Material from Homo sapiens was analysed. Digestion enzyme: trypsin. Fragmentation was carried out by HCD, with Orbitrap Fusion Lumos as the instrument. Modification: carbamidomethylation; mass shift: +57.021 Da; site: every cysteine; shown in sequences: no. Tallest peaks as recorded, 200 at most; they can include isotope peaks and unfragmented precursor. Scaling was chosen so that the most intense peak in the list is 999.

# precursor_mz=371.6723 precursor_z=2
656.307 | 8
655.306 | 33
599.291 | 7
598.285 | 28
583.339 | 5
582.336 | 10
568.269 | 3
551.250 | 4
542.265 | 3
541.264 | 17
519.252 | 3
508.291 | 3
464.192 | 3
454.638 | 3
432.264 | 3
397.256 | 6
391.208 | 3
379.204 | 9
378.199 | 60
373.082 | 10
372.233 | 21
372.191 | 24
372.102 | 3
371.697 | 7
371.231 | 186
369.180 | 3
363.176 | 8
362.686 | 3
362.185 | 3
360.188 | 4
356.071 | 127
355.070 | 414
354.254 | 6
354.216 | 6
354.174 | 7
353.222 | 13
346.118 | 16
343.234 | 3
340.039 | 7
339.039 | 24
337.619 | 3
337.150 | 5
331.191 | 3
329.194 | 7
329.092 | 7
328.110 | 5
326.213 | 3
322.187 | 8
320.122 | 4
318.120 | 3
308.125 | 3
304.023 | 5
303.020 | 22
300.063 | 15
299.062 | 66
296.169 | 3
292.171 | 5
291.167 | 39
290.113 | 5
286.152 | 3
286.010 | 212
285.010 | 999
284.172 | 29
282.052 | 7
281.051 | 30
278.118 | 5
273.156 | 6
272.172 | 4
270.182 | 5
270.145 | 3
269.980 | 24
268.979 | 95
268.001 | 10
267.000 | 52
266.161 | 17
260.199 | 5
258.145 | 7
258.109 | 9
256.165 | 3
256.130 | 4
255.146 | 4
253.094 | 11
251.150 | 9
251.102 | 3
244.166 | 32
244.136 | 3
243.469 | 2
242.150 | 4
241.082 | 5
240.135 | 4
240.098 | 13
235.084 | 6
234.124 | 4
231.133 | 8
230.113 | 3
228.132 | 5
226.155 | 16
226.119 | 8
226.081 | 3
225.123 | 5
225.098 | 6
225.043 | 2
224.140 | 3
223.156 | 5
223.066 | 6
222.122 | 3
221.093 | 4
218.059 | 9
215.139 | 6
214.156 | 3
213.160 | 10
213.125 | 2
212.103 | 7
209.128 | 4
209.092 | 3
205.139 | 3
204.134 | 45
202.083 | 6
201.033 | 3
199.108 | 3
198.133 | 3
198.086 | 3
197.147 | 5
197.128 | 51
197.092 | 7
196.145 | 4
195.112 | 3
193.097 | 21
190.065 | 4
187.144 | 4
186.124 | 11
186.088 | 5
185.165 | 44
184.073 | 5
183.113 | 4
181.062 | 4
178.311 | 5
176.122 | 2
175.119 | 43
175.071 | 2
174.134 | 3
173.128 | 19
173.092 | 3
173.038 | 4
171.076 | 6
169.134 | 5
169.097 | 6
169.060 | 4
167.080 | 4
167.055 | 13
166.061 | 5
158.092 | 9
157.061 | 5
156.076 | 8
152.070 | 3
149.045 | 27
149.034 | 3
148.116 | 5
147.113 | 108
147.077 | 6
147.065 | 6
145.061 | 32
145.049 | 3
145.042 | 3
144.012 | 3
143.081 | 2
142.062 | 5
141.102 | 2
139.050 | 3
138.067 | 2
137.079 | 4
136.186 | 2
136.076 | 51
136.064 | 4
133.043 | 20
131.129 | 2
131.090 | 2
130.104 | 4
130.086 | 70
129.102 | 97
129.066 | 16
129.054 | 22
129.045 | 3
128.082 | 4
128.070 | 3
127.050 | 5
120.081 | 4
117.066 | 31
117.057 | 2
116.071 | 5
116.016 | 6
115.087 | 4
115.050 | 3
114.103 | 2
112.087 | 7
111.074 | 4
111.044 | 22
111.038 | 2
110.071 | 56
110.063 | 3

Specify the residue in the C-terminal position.
K = lysine.

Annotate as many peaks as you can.
y1+ +K at 147.113, y2+ +G at 204.134, y3+ +S at 291.167, y4+ +S at 378.199, y5+ +Y at 541.264, y6+ +G at 598.285, y7+ +G at 655.306, b2+ +SG at 145.061, b3+ +G at 202.083, y1-H2O+ at 129.102, y1-NH3+ at 130.086, y2-H2O+ at 186.124, y3-H2O+ at 273.156, y4-H2O+ at 360.188, b2-H2O+ at 127.050, b3-H2O+ at 184.073, a2+ at 117.066, immonium Y at 136.076, y1-H2O+ iso1 at 130.104, y1-NH3+ iso1 at 131.090, immonium Y iso1 at 137.079, y1+ iso1 at 148.116, y2+ iso1 at 205.139, y3+ iso1 at 292.171, y4+ iso1 at 379.204, y5+ iso1 at 542.265, y6+ iso1 at 599.291, y7+ iso1 at 656.307

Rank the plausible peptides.
- SGGYSSGK 99%